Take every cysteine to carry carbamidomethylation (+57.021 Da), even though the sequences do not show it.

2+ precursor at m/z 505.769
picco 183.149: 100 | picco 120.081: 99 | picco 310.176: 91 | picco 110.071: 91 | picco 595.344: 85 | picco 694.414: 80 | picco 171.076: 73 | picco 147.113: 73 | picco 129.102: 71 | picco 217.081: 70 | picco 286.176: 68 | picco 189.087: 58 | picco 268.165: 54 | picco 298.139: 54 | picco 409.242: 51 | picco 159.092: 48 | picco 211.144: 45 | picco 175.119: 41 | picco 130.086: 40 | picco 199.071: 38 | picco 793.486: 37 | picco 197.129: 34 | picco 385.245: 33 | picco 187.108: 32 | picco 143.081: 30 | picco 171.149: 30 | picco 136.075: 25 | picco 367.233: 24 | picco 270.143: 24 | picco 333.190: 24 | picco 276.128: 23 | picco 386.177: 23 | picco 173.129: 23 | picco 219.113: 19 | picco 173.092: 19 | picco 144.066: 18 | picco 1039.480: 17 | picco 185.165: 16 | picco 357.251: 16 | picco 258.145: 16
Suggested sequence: EAFAAFVQK
Probability: 60%
Also possible: other, probability 40%
Matched peaks:
- imm(F), 120.081
- y1-H2O, 129.102
- y1-NH3, 130.086
- y1, 147.113
- a2, 173.092
- y2-NH3, 258.145

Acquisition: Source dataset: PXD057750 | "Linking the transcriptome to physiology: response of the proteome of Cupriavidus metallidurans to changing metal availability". The biological material was derived from Cupriavidus metallidurans CH34. Protein digestion was performed with trypsin. Fragmentation: HCD; instrument: Orbitrap Exploris 480.